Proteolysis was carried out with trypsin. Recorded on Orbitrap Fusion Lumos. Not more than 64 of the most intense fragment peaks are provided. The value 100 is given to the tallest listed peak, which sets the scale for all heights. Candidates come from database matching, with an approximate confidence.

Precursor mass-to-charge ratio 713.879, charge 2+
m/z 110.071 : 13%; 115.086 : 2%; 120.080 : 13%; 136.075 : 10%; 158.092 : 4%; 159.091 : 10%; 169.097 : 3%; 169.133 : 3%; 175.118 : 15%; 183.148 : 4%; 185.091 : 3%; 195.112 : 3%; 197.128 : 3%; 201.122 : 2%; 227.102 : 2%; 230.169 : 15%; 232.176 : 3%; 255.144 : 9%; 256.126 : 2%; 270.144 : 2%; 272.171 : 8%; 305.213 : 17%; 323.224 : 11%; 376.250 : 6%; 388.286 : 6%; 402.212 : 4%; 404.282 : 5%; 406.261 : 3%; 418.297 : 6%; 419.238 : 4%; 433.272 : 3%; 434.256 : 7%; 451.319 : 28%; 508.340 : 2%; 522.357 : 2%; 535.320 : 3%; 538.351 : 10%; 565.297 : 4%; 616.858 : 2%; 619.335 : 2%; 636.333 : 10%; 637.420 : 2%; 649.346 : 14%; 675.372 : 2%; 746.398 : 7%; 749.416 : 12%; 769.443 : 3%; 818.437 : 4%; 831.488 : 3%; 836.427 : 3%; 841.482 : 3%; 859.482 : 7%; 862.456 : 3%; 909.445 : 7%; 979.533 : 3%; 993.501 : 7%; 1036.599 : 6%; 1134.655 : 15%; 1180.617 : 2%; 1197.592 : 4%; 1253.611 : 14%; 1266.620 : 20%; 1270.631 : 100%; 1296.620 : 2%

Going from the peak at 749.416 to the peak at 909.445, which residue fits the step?
Observed difference: 160.029. Matching residue: cysteine (C) with carbamidomethylation. Residue mass: 160.031.

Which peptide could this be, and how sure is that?
1. (tmtpro)-EMAIC(cam)VFPR | 0.99

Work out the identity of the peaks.
120.080 (imm(F)), 158.092 (y1-NH3), 175.118 (y1), 255.144 (y2-NH3), 272.171 (y2), 305.213 (intact tag), 402.212 (y3-NH3), 406.261 (a1), 419.238 (y3), 434.256 (b1), 565.297 (b2), 636.333 (b3), 749.416 (b4), 862.456 (y7), 909.445 (b5), 993.501 (y8)

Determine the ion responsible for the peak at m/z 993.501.
It is y8 at m/z 993.501: the last 8 residues (MAICVFPR), charge 1+.

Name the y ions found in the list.
y1, y2, y3, y7 and y8.

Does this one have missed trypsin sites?
Missed sites: 0.

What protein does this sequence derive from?
Poly(A)-specific ribonuclease PARN (Parn, Q8VDG3), residues 306 to 314.